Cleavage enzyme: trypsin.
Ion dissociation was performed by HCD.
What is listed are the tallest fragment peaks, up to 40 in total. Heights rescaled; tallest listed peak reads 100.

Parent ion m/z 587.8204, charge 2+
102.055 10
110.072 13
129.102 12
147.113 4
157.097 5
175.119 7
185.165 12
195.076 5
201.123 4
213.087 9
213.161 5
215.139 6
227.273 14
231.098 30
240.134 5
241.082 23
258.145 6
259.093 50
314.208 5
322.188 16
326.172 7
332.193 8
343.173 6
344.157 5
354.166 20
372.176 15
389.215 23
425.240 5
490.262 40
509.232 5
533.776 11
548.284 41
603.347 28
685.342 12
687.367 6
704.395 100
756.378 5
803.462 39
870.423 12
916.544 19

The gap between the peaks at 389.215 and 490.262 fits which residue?
The separation is 101.047, consistent with threonine (T) at residue mass 101.048.

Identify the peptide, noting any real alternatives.
EELVTLTGGQK
Est. probability: 99%

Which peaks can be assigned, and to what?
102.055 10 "a1"
110.072 13 "unknown"
129.102 12 "y1-H2O"
147.113 4 "y1"
157.097 5 "unknown"
175.119 7 "unknown"
185.165 12 "internal LV-CO"
195.076 5 "unknown"
201.123 4 "internal VT"
213.087 9 "unknown"
213.161 5 "internal LV"
215.139 6 "internal TL"
227.273 14 "unknown"
231.098 30 "a2"
240.134 5 "unknown"
241.082 23 "b2-H2O"
258.145 6 "y2-NH3"
259.093 50 "b2"
314.208 5 "internal LVT"
322.188 16 "unknown"
326.172 7 "unknown"
332.193 8 "y3"
343.173 6 "unknown"
344.157 5 "internal TGGQ"
354.166 20 "b3-H2O"
372.176 15 "b3"
389.215 23 "y4"
425.240 5 "unknown"
490.262 40 "y5"
509.232 5 "unknown"
533.776 11 "unknown"
548.284 41 "unknown"
603.347 28 "y6"
685.342 12 "unknown"
687.367 6 "y7-NH3"
704.395 100 "y7"
756.378 5 "unknown"
803.462 39 "y8"
870.423 12 "unknown"
916.544 19 "y9"

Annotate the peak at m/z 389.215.
The peak at m/z 389.215 is the ion y4, which here means the last 4 residues (GGQK), charge 1+.

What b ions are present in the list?
b2 and b3.

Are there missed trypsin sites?
Missed cleavages: none.